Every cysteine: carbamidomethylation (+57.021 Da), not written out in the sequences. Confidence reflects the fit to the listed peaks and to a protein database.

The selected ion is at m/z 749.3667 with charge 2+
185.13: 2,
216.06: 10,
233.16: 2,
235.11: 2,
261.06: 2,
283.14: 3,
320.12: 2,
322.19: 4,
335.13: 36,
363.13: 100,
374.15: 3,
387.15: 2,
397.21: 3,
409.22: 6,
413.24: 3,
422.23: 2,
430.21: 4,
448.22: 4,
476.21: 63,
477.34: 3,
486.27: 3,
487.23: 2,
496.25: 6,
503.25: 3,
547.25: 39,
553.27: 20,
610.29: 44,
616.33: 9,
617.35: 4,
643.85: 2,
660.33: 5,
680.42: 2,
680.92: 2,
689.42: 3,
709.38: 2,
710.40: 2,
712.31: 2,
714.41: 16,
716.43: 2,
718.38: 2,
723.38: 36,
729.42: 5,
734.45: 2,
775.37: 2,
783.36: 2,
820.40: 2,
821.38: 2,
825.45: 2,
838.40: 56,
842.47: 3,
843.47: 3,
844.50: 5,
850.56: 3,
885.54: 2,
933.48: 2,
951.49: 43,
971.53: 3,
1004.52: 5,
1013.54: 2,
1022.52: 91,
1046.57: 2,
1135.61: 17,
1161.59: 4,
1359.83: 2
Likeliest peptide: (+43.01)-GDFIALDLGGSSFR
Conf.: 0.99
PTMs: carbamylation on the N-terminus | Chemical formula: C66H100N18O22 | Calculated mass: 1496.7260 Da | Error: -4.7 ppm | Intensity explained: 84% | Cleavages seen: 11 of 13 | Protein's organism: Homo sapiens | Precursor neutral mass: 1496.719 Da
Interpreted peaks: internal IA = 185.13, b2 = 216.06, internal SF = 235.11, y2 = 322.19, a3 = 335.13, b3 = 363.13, y3 = 409.22, internal IALD = 413.24, a4 = 448.22, b4 = 476.21, y4 = 496.25, y10-NH3(2+) = 503.25, b5 = 547.25, y5 = 553.27, y6 = 610.29, b6 = 660.33, y7 = 723.38, b7 = 775.37, y8-H2O = 820.40, y8-NH3 = 821.38, y8 = 838.40, y9-H2O = 933.48, y9 = 951.49, y10-H2O = 1004.52, y10 = 1022.52, y11 = 1135.61

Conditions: Taxonomy: Homo sapiens. Sample details: strain: BT-474; material: cultured breast cancer cells; extract: full proteome, hydrophilic strong anion exchange fractionation; fraction: 11. Proteins were digested with trypsin. The technique used to fragment the peptides was HCD.